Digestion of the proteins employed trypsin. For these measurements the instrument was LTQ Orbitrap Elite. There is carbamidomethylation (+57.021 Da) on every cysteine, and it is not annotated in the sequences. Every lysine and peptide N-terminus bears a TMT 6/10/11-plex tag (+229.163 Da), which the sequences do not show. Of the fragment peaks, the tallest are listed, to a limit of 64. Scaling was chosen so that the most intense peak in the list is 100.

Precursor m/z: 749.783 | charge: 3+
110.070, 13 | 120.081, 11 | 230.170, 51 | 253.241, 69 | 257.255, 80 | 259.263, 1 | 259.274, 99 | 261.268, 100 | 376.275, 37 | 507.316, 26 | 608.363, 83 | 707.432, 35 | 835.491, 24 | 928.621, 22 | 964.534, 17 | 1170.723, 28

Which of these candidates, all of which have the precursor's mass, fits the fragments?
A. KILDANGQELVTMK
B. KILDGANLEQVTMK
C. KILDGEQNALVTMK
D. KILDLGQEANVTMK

B, i.e. KILDGANLEQVTMK. b and y ions matched in the spectrum: 6 for A, 8 for B, 5 for C and 5 for D.

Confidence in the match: confident, 99%
Matched peaks: tag ion (230.170), y1 (376.275), y2 (507.316), y3 (608.363), y4 (707.432), y5 (835.491), b4 (928.621), y6 (964.534), b7 (1170.723)